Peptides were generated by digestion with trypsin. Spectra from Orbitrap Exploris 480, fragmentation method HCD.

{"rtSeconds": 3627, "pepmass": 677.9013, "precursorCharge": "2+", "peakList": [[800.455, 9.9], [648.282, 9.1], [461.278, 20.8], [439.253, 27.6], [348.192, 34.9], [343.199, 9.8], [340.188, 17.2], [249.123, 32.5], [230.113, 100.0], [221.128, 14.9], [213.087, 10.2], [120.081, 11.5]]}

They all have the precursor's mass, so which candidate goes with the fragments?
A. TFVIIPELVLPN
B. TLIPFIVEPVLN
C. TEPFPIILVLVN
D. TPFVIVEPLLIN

A
The b and y ion matches total 6 for A, 0 for B, 0 for C and 0 for D.

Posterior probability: 99%
Ions assigned: 120.081: Imm-F, 213.087: y2-NH3, 221.128: a2, 230.113: y2, 249.123: b2, 340.188: int. IPE, 343.199: y3, 348.192: b3, 439.253: int. PELV, 461.278: b4, 800.455: b7